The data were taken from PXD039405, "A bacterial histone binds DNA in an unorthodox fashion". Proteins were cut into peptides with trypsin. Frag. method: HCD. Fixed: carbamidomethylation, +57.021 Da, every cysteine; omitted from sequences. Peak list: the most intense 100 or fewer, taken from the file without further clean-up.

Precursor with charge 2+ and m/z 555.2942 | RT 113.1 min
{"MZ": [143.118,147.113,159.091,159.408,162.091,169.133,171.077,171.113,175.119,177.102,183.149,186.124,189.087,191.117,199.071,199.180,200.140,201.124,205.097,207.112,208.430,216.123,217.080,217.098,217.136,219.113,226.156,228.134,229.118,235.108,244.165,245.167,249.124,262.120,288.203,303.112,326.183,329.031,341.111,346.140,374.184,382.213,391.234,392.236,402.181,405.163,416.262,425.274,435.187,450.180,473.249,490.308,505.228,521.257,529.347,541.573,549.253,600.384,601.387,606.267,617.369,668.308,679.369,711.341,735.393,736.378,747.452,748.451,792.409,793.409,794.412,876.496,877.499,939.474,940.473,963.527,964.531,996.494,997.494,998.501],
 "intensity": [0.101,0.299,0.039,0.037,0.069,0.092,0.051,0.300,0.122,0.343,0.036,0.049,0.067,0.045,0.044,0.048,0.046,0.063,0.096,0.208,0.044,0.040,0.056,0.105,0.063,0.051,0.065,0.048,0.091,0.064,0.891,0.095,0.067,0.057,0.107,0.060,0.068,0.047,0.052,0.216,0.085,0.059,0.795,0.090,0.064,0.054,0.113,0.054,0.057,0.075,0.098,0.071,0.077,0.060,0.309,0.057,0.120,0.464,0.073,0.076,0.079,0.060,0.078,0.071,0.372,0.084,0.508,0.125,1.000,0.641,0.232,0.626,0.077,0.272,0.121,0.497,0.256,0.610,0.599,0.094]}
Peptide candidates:
- LGFGGGMVFPK (confident, 99%)
Modifications: none
Chemical formula: C53H80N12O12S
Monoisotopic mass: 1108.5739 Da
Share of listed intensity explained: 49%
Bonds covered: 6 of 10
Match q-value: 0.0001
From protein: Uncharacterized protein (Bd1106, Q6MNX2)
Measured neutral mass: 1108.574 Da
Peak assignments: y1 +K at 147.113 | y2 +P at 244.165 | y3 +F at 391.234 | y8 at 792.409 | y9 +F at 939.474 | y10 +G at 996.494 | b2 +LG at 171.113 | y2-H2O at 226.156 | a2 at 143.118 | internal GF-CO at 177.102 | internal GF at 205.097 | internal GFG at 262.120 | internal GGGM at 303.112 | y2 isotope at 245.167 | y3 isotope at 392.236 | y8 isotope at 793.409 | y8 2nd isotope at 794.412 | y9 isotope at 940.473 | y10 isotope at 997.494 | y10 2nd isotope at 998.501